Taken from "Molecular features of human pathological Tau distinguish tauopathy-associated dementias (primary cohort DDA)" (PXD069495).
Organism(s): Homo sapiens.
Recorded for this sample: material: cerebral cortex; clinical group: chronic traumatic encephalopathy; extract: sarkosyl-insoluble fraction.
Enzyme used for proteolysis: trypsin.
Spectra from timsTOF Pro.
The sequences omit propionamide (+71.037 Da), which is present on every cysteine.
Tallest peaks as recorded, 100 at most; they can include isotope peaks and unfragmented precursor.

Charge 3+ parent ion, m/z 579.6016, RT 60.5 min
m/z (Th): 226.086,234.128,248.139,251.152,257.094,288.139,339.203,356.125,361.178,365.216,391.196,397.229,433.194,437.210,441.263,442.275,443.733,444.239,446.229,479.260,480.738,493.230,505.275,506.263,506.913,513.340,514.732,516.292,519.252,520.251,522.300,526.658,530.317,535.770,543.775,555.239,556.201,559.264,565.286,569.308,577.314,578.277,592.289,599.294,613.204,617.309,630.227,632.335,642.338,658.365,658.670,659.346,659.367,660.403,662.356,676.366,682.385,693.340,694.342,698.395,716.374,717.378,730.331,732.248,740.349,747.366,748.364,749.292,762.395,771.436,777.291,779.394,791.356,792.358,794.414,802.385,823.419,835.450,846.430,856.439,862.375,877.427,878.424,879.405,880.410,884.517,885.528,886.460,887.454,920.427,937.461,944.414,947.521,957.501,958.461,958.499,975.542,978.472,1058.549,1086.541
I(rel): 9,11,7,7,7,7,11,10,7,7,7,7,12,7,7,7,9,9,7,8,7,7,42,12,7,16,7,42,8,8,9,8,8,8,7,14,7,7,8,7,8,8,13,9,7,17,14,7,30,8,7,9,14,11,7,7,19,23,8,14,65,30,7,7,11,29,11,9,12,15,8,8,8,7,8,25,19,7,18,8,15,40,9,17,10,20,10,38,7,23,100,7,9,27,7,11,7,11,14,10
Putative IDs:
1. EMENFEAPFHCLAK, highly likely, 90%
Mods: only the fixed ones
Chemical formula: C77H113N19O23S2
Monoisotopic mass: 1735.7698 Da
Explained intensity: 15%
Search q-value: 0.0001
From protein: Intraflagellar transport protein 27 homolog (IFT27, Q9BW83)
Residues: 156-169
Stretches of unproven order: E1-N4, P8-F9, C11-K14
Ion assignments: 505.275 y4+, 886.460 y7+, 642.338 y5+, 957.501 y8+, 617.309 y10++, 958.499 y8+ 13C, 1086.541 y9+, 443.733 y7++, 479.260 y8++, 543.775 y9++, 730.331 y12-NH3++